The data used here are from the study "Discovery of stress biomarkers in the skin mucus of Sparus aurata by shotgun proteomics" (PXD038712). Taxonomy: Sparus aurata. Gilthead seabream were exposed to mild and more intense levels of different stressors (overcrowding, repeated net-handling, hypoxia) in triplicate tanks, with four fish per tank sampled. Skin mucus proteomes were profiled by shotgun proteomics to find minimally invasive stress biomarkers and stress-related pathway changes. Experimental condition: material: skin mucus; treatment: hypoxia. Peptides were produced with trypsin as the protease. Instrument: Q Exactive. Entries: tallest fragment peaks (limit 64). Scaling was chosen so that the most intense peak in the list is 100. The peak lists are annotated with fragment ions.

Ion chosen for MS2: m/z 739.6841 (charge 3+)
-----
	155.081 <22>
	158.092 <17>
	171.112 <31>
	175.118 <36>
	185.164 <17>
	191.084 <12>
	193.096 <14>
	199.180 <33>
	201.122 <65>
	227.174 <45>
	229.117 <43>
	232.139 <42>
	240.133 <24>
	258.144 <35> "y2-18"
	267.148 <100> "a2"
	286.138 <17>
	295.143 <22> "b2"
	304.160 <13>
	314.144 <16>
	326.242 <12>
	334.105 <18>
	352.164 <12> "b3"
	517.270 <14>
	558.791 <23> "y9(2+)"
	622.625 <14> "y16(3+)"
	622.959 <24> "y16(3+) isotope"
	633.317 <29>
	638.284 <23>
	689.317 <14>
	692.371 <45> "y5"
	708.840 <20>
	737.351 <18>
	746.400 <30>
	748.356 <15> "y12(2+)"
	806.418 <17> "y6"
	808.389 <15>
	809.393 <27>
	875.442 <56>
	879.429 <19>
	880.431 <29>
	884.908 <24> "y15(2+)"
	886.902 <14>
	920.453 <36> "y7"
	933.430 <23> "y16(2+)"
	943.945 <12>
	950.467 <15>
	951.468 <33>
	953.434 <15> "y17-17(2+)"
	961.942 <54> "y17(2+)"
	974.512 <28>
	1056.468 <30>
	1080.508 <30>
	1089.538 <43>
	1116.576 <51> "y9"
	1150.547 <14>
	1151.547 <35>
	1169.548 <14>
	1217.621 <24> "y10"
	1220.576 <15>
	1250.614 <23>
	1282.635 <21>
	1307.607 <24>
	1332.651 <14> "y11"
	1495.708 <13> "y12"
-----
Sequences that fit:
  FFGPGSEYDTPVNNPYREK (90%)
PTMs: none
Molecular formula: C101H141N25O32
Theoretical neutral mass: 2216.0174 Da
Share of listed intensity explained: 33%
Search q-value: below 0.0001
Protein: Selenoprotein J (selenoj, A0A671Y2R8)
Location: 95-113
Stretches of unproven order: G5-E7, P11-V12, P15-K19
Further peaks fit a co-eluting peptide: LLVAEAAAVGYQDR (2+), giving y1 175.118, b2 227.174, b3 326.242, y5 638.284, y6 737.351, y7 808.389, y8 879.429, y9 950.467, y11 1150.547